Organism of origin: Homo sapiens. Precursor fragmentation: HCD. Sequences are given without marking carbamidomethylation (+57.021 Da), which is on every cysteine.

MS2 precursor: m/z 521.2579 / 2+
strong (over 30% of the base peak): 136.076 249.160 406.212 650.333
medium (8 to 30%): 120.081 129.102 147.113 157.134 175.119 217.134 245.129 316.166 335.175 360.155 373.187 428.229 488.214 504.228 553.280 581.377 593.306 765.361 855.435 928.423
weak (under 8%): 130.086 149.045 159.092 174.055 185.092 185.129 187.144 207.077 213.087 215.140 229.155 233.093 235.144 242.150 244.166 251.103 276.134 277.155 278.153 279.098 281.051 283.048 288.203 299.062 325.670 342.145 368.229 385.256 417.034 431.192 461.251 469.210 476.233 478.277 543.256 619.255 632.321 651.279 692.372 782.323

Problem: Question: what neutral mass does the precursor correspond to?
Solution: From (m/z − 1.00728) × 2 we get 1040.501 Da.

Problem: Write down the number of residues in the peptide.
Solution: A total of 9 residues.

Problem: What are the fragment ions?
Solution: 147.113 (y(1)) | 278.153 (y(2)) | 335.175 (y(3)) | 406.212 (y(4)) | 553.280 (y(5)) | 650.333 (y(6)) | 325.670 (y(6) 2+) | 765.361 (y(7)) | 928.423 (y(8)) | 277.155 (b(2)) | 129.102 (y(1)-H2O) | 130.086 (y(1)-NH3) | 249.160 (a(2)) | 185.092 (DP-CO internal) | 213.087 (DP internal) | 217.134 (PF-CO internal) | 245.129 (PF internal) | 251.103 (YD-CO internal) | 276.134 (FAG internal) | 279.098 (YD internal) | 316.166 (PFA internal) | 360.155 (DPF internal) | 373.187 (PFAG internal) | 431.192 (DPFA internal) | 504.228 (PFAGM internal) | 120.081 (immonium F) | 136.076 (immonium Y)

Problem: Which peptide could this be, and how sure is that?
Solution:
#1 IYDPFAGMK, 99%

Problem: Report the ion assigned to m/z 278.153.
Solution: m/z 278.153 represents y(2), namely the last 2 residues (MK), charge 1+.